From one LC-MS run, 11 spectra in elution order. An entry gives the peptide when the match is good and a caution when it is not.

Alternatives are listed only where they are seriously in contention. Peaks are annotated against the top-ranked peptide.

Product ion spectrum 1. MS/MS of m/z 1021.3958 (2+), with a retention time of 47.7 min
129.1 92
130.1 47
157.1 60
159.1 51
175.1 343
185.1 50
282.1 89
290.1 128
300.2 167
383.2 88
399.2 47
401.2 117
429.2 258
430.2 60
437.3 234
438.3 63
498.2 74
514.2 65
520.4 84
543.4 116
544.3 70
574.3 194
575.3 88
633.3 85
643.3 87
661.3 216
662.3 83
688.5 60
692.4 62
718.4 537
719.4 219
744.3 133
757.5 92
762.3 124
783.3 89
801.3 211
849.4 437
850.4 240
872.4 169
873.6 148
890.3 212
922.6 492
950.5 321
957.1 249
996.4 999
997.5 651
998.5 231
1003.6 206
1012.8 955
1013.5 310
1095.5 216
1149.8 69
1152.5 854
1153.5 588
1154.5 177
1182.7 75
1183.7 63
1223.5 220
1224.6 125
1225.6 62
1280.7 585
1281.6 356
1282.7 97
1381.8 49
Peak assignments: 175.1 y1 +R | 290.1 y2 +D | 437.3 y3 +F | 574.3 y4 +H | 661.3 y5 +S | 718.4 y6 +G | 849.4 y7 +M | 996.4 y8 +F | 1095.5 y9 +V | 1152.5 y10 +G | 1223.5 y11 +A | 1280.7 y12 +G | 692.4 y13^2 +C | 957.1 y18^2 | 762.3 b7 | 890.3 b9 +GA | 157.1 y1-18 | 643.3 y5-18 | 744.3 b7-18 | 801.3 b8-18 | 1012.8 precursor-18^2 | 438.3 y3 M+1 | 575.3 y4 M+1 | 662.3 y5 M+1 | 719.4 y6 M+1 | 850.4 y7 M+1 | 997.5 y8 M+1 | 1153.5 y10 M+1 | 1224.6 y11 M+1 | 1281.6 y12 M+1
Assignment: ECP(ox)S(-h2o)DECGAGVFMGSHFDR
Match probability: 0.90
Competing matches: none
Calculated monoisotopic mass: 2040.7764 Da | Source protein: Ubiquitin-ribosomal protein eS31 fusion protein (Rps27a, P62983)

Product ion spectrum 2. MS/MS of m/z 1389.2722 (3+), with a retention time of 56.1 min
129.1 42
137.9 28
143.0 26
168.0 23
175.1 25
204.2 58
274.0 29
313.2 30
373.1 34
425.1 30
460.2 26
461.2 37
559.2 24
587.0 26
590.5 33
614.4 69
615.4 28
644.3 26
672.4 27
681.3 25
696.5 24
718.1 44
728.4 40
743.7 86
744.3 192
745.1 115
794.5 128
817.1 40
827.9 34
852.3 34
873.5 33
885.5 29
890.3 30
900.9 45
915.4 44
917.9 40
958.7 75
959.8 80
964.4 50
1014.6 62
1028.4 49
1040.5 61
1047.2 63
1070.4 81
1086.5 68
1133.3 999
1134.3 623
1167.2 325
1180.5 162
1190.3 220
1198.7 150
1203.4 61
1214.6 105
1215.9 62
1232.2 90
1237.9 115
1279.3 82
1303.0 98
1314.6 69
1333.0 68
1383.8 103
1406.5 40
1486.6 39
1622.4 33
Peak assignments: 461.2 y4 | 1486.6 y14 | 744.3 y14^2 | 794.5 y15^2 +T | 373.1 b4 | 559.2 b5 +W | 672.4 b6 +I | 1232.2 b22^2 | 915.4 y9-18 | 143.0 a2
Assignment: AVSDWIDEQEKGNSELSEAENMDTPPDDESKEGAGEQK via the M+1 peak
Match probability: 0.60
Competing matches: none

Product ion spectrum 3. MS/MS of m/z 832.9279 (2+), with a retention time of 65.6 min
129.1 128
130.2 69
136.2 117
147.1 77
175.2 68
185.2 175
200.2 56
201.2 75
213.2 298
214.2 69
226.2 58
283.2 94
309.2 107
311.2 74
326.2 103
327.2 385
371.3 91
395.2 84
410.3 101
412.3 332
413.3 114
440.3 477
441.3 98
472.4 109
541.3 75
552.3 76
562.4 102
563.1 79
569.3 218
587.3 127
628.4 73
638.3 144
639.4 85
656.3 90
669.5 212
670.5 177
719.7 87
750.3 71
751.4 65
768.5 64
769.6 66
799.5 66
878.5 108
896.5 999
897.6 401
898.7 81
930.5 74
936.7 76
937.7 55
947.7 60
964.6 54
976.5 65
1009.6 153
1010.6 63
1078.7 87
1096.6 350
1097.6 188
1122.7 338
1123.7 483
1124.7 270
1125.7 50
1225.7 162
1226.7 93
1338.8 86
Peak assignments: 147.1 y1 +K | 371.3 y3 +HS | 472.4 y4 +T | 587.3 y5 +D | 799.5 y7 +LV | 896.5 y8 +P | 1009.6 y9 +L | 1096.6 y10 +S | 1225.7 y11 +E | 1338.8 y12 +L | 768.5 y14^2 +T(-h2o)N | 213.2 b2 +ET(-h2o) | 327.2 b3 +N | 440.3 b4 +L | 569.3 b5 +E | 656.3 b6 +S | 769.6 b7 +L | 1078.7 b10 +PLV | 129.1 y1-18 | 878.5 y8-18 | 309.2 b3-18 | 552.3 b5-17 | 638.3 b6-18 | 185.2 a2 | 412.3 a4 | 541.3 a5 | 628.4 a6 | 441.3 b4 M+1 | 897.6 y8 M+1 | 1010.6 y9 M+1 | 1097.6 y10 M+1 | 1226.7 y11 M+1
Assignment: ET(-h2o)NLESLPLVDTHSK
Match probability: 0.55
Competing matches: E(-h2o)TNLESLPLVDTHSK (prob. 0.30)
Source protein: Vimentin (Vim, P20152)

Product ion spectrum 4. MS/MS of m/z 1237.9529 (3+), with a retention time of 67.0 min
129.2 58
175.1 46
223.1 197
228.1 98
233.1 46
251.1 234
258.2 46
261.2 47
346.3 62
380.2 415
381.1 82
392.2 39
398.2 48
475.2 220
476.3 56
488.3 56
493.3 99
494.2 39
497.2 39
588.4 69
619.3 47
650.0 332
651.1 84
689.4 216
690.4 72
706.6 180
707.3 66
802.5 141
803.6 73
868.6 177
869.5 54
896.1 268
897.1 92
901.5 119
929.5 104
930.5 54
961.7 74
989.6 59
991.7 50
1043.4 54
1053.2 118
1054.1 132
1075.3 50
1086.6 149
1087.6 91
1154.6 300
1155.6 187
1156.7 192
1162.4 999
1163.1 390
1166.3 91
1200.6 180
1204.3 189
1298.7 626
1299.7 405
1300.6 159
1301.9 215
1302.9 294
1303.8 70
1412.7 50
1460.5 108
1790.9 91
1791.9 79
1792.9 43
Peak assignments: 346.3 y3 +AQK | 223.1 y4^2 +V | 929.5 y8 | 1154.6 y10 +PK | 991.7 y17^2 | 1075.3 y28^3 | 228.1 b2 +IN | 488.3 b4 +PY | 619.3 b5 +M | 497.2 b9^2 | 129.2 y1-18 | 258.2 y2-17 | 689.4 b6-17 | 690.4 b6-17 M+1 | 930.5 y8 M+1 | 1155.6 y10 M+1
Assignment: INPYMSSPCHIEMILTEKEQIVPKPEEEVAQK via the M+1 peak
Match probability: 0.75
Competing matches: INPYMSSPCHIEMILTEKEQ(deam)IVPKPEEEVAQK (prob. 0.05)

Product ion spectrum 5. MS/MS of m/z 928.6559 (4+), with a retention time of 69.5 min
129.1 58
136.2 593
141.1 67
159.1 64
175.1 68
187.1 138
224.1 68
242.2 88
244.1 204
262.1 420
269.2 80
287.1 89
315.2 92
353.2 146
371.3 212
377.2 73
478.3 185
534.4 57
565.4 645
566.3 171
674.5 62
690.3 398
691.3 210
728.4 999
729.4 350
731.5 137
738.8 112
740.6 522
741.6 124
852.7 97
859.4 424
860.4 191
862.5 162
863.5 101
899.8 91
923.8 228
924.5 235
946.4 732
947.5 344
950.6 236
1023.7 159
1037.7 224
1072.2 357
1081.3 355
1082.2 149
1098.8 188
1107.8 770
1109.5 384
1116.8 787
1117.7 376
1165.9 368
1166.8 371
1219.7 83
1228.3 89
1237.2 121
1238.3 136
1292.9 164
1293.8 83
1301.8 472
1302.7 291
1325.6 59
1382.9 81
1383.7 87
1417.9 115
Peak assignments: 175.1 y1 +R | 262.1 y2 +S | 377.2 y3 +D | 478.3 y4 +T | 565.4 y5 +S | 728.4 y6 +Y | 859.4 y7 +M | 946.4 y8 +S | 1109.5 y9 +Y | 1325.6 y11 +SE | 740.6 y13^2 +PG | 187.1 b2 +AD | 244.1 b3 +G | 315.2 b4 +A | 899.8 b17^2 | 1037.7 b19^2 +YL | 1081.3 b20^2 +S | 1116.8 b21^2 +A | 1237.2 b24^2 +PGS | 1301.8 b25^2 +E | 1072.2 b20-18^2 | 1107.8 b21-18^2 | 1228.3 b24-18^2 | 159.1 a2 | 287.1 a4 | 136.2 Y immonium | 566.3 y5 M+1 | 729.4 y6 M+1 | 860.4 y7 M+1 | 947.5 y8 M+1
Assignment: ADGATSDDLDLHDDRLSYLSAPGSEYSMYSTDSR via the M+1 peak
Match probability: 0.85
Competing matches: none
Calculated monoisotopic mass: 3709.5962 Da | Source protein: Tight junction protein 1 (Tjp1, P39447)

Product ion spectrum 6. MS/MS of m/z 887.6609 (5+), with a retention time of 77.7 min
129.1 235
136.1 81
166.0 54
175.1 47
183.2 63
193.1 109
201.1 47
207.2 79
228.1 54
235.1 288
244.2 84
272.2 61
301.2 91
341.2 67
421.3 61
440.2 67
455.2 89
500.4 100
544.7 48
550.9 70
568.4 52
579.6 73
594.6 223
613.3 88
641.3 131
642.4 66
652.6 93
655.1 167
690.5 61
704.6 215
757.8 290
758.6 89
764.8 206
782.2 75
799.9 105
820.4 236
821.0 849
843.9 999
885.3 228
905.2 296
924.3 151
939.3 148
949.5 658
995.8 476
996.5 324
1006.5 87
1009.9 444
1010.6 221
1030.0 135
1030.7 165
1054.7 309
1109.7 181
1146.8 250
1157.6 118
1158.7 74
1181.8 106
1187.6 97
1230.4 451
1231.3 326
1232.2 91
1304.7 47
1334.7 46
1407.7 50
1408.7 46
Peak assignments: 244.2 y2 +PK | 301.2 y3 +G | 500.4 y9^2 | 550.9 y10^2 +T | 1157.6 y11 +G | 579.6 y11^2 | 1304.7 y12 +F | 799.9 y14^2 +FF | 905.2 y16^2 +PI | 1230.4 y22^2 | 821.0 y22^3 | 939.3 y26^3 | 1009.9 y28^3 +PD | 455.2 b4 | 228.1 b4^2 | 641.3 b5 +W | 655.1 b11^2 | 1407.7 b12 +V | 704.6 b12^2 | 924.3 b17^2 | 757.8 b21^3 | 129.1 y1-18 | 193.1 a2 | 613.3 a5 | 136.1 Y immonium | 642.4 b5 M+1 | 1158.7 y11 M+1 | 1408.7 b12 M+1
Assignment: GYPHWPARVDEVPDGAVKPPTN(deam)KLPIFFFGTHETAFLGPK
Match probability: 0.15
Competing matches: GYPHWPARVDEVPDGAVKPPTNKLPIFFFGTHETAFLGPK via the M+1 peak (prob. 0.10); GYPHWPAR(cit)VDEVPDGAVKPPTNKLPIFFFGTHETAFLGPK (prob. 0.05)

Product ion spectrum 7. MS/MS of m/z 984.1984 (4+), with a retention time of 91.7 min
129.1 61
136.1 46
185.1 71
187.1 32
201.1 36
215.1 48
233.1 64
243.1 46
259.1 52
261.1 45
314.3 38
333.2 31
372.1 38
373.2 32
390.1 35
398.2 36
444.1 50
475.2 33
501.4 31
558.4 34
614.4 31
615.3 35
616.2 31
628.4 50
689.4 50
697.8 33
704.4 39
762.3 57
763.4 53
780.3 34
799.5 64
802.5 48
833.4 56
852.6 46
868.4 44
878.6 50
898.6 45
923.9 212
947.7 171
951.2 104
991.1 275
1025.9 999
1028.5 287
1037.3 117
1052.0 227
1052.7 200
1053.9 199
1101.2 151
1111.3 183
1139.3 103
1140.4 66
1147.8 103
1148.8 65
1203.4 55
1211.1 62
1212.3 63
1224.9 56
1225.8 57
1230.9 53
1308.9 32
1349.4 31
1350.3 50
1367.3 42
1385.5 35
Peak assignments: 697.8 y11^2 | 1350.3 y22^2 | 991.1 y25^3 +EAA | 1028.5 y26^3 +L | 1101.2 y28^3 +FA | 1139.3 y29^3 +N | 261.1 b2 +EM | 390.1 b3 +E | 780.3 b6 +ENF | 243.1 b2-18 | 372.1 b3-18 | 615.3 b5-18 | 762.3 b6-18 | 233.1 a2 | 136.1 Y immonium
Assignment: EMEENFALEAANYEDTIGRLQDEIQNM(ox)KEEMAR
Match probability: 0.45
Competing matches: EMEENFALEAANYQDTIGRLQDEIQNM(ox)KEEMAR via the M+1 peak (prob. 0.15); EMEENFALEAANYQDTIGRLQ(deam)DEIQNM(ox)KEEMAR (prob. 0.10)

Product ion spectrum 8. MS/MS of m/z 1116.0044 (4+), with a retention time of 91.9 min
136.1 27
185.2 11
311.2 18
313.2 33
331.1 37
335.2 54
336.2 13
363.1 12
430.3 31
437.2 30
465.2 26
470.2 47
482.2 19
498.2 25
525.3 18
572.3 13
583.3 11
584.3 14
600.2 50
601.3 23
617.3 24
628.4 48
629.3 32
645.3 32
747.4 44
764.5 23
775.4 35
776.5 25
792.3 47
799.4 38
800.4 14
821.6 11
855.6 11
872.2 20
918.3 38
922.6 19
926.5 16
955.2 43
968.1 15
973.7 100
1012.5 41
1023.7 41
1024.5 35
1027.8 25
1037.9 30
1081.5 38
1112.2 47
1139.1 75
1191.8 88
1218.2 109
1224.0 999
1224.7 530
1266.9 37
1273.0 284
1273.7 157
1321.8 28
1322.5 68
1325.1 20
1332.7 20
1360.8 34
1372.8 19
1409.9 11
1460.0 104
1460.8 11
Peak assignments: 1224.0 y33^3 | 1273.0 y34^3 +F | 1321.8 y35^3 +F | 335.2 b3 +YGN | 498.2 b4 +Y | 645.3 b5 +F | 792.3 b6 +F | 628.4 b5-17 | 775.4 b6-17 | 1332.7 b12-18 | 470.2 a4 | 617.3 a5
Assignment: YGNYFFPGTGDMYEVGAESGRYYCLNVPLRDGIDDQSYK via the M+1 peak
Match probability: 0.90
Competing matches: none
Calculated monoisotopic mass: 4458.9838 Da | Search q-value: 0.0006 | Source protein: Histone deacetylase 3 (Hdac3, O88895)

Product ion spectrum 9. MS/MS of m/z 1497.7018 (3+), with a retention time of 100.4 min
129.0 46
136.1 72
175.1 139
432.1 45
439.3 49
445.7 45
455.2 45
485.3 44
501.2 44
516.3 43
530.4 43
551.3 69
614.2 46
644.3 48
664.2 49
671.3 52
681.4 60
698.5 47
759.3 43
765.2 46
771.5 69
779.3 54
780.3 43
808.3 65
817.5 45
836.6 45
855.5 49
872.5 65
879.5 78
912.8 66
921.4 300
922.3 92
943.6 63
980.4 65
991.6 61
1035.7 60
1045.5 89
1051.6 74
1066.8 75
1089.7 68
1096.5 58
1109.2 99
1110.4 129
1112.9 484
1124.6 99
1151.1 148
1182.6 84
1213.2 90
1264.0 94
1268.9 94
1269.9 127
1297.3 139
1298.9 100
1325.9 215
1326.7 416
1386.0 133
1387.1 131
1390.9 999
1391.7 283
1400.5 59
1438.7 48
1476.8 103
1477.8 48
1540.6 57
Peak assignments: 175.1 y1 +R | 530.4 y4 +LLE | 771.5 y6 +LQ | 1035.7 y8 +TY | 765.2 y12^2 | 921.4 y15^2 +PNT | 1268.9 y21^2 | 1540.6 b13 | 1325.9 b23^2 | 1124.6 b9-18 | 1112.9 b20-17^2 | 455.2 a4 | 136.1 Y immonium
Assignment: GYFDEEMNRVLADPSDDTKGFFDPNTHENLTYLQLLER via the M+1 peak
Match probability: 0.45
Competing matches: GYFDEEMNRVLADPSDDTKGFFDPN(deam)THENLTYLQLLER (prob. 0.30); GYFDEEMNRVLADPSDDTKGFFDPNTHEN(deam)LTYLQLLER (prob. 0.10)
Source protein: Plectin (Plec, Q9QXS1)

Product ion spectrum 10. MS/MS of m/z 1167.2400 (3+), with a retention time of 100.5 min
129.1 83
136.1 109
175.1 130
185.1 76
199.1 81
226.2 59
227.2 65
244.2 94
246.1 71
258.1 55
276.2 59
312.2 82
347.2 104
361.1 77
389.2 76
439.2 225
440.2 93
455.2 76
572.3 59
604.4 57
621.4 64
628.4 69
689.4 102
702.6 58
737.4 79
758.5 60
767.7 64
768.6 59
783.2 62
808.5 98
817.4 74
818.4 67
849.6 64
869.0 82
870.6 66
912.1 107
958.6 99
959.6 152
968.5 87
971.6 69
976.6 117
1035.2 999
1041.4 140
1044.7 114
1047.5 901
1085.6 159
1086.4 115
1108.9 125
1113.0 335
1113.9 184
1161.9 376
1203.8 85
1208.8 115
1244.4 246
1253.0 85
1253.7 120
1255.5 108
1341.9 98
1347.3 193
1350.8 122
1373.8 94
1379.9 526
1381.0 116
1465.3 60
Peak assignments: 175.1 y1 +R | 389.2 y3 +VD | 689.4 y11^2 | 767.7 y12^2 +R | 912.1 y15^2 +SSD | 976.6 y16^2 +Q(deam) | 1208.8 y20^2 | 1244.4 y21^2 +A | 1350.8 y23^2 +NV | 1465.3 y25^2 +ND | 1047.5 y27^3 +PL | 1085.6 y28^3 +D | 246.1 b2 +NM | 361.1 b3 +D | 783.2 b7-17 | 1341.9 b24^2 or y23-18^2
Assignment: NMDPLNDNVATLLHQ(deam)SSDRFVAELWKDVDR
Match probability: 0.65
Competing matches: NMDPLNDNVATLLHQSSDR(cit)FVAELWKDVDR (prob. 0.05)

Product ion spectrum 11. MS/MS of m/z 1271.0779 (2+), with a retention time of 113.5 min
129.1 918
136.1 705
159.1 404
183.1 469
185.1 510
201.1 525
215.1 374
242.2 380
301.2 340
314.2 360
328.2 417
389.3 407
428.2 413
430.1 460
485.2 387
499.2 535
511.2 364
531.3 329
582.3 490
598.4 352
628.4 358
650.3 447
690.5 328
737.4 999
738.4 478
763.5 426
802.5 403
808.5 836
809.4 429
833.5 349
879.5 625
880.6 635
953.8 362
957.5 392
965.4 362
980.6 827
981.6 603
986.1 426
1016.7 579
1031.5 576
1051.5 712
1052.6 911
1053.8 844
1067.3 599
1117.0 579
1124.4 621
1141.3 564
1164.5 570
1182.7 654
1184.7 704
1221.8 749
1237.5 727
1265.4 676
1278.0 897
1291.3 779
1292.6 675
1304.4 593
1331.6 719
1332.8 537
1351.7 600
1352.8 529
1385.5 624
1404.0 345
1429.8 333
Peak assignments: 389.3 y3 +LEK | 650.3 y6 +SSS | 737.4 y7 +S | 808.5 y8 +A | 879.5 y9 +A | 1051.5 y11 +AT | 511.2 b4 | 582.3 b5 +A | 957.5 b8 +LDF | 980.6 y10 or y18^2 | 136.1 Y immonium | 738.4 y7 M+1 | 809.4 y8 M+1
Assignment: LC(diox)YVALDFEQEM(ox)ATAASSSSLEK
Match probability: 0.35
Competing matches: none

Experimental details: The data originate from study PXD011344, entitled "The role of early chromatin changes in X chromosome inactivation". The biological material was derived from Mus musculus. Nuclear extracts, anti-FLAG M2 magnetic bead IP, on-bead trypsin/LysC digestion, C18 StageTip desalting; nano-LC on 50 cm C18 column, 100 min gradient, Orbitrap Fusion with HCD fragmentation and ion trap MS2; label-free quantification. Recorded for this sample: strain: TX1072 female embryonic stem cell line or derived clone; material: embryonic stem cell nuclear extract; extract: anti-FLAG immunoprecipitation, on-bead digest. Enzyme used for proteolysis: trypsin. The fragmentation method was HCD, and the measurements were made on Orbitrap Fusion. Expect fragment mass errors of up to 0.5 m/z.